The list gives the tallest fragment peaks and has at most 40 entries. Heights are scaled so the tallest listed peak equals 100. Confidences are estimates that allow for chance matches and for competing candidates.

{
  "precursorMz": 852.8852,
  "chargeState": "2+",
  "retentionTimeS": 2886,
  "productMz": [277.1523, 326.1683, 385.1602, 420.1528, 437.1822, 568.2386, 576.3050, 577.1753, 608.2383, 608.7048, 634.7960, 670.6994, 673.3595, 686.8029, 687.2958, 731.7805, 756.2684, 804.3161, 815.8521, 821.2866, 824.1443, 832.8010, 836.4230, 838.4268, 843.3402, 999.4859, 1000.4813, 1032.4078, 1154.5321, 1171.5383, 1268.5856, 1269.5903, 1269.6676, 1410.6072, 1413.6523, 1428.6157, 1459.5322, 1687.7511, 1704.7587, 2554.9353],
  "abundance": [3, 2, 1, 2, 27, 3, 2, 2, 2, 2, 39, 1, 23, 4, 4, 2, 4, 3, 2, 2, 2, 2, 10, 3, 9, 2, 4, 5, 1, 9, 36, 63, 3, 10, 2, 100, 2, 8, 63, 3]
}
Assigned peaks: {"1428.6157": "y(12)", "1704.7587": "prec", "634.7960": "y(11)^2", "1268.5856": "y(11)", "437.1822": "b(3)", "673.3595": "y(6)", "836.4230": "y(7)", "1410.6072": "y(12)-18", "1171.5383": "y(10)", "1032.4078": "b(8)", "277.1523": "b(2)", "576.3050": "y(5)", "999.4859": "y(8)"}
Likeliest peptide: YIC(cam)PDGYYPSVQSR
Estimated confidence: near certain
Other candidates: none found
Calculated mass: 1703.7614 Da
Precursor error: -3.2 ppm
Intensity explained: 71%
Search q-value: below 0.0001
Source protein: Complement component bfb (bfb, A0A6P6M0Z1)

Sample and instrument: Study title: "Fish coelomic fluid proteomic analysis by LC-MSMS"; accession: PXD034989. The digesting enzyme was trypsin. MS/MS acquired on timsTOF Pro.